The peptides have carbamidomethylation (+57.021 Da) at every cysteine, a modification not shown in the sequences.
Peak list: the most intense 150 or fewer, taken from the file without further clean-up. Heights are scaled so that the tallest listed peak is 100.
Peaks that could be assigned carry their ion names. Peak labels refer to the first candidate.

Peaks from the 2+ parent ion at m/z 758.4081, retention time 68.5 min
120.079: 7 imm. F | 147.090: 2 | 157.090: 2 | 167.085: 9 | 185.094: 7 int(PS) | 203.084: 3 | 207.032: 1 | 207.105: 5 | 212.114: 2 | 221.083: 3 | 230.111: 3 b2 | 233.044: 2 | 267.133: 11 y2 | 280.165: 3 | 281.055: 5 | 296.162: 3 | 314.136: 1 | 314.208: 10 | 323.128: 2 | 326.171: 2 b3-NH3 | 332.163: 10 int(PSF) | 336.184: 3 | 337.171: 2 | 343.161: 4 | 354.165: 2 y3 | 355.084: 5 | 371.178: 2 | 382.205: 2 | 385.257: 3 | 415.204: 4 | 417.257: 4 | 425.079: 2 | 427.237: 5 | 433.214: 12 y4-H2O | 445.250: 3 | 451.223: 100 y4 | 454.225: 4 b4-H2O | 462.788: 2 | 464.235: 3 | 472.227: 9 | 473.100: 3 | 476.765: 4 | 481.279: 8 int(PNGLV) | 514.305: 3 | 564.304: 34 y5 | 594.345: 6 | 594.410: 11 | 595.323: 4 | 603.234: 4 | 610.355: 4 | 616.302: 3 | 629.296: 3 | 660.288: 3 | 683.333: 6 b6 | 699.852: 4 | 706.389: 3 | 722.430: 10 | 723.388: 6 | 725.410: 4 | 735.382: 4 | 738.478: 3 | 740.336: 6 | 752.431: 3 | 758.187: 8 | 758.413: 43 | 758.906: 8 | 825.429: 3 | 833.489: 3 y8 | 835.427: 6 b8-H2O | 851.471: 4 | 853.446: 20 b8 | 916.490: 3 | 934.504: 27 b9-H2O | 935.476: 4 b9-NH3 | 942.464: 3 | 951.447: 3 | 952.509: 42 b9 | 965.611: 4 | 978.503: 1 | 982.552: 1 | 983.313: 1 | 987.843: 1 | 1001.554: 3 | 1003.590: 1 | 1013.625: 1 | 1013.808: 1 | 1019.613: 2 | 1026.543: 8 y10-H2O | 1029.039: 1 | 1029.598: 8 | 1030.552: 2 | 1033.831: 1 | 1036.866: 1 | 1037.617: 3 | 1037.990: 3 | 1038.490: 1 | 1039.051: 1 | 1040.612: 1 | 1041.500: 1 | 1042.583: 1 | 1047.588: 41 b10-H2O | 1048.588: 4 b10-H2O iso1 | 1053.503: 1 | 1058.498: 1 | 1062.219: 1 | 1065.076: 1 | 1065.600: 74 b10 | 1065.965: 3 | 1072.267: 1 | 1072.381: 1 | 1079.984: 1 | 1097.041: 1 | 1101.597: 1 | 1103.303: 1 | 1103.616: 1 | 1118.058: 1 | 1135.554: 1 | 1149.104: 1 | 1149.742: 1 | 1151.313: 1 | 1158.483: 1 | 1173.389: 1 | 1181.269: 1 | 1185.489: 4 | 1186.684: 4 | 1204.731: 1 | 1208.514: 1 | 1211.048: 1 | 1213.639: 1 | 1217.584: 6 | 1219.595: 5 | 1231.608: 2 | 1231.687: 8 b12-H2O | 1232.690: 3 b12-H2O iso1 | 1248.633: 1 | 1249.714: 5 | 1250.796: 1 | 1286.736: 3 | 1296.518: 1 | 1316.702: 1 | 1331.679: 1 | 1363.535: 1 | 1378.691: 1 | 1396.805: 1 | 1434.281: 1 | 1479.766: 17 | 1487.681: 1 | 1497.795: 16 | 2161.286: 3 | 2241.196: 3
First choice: QTIEPNGLVLPSFT
Posterior probability: 99%
Modified residues: none | Precursor mass error: +2.4 ppm | Intensity explained: 51% | Cleavages seen: 7 of 13 | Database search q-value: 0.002

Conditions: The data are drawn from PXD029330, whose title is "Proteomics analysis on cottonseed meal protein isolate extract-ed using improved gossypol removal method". Taxon: Gossypium hirsutum. The study developed an alkaline extraction with an acidified ethanol gossypol-removal step to make a cottonseed meal protein isolate fit for human food. Label-free shotgun proteomics compared the isolate before and after gossypol removal, with three biological replicates each. Digestibility fractions from an in vitro pepsin and trypsin/chymotrypsin assay were also profiled. Sample details: material: cottonseed meal protein isolate; treatment: gossypol removal (phosphoric acid in ethanol). The digesting enzyme was trypsin. The instrument in this experiment was TripleTOF 6600.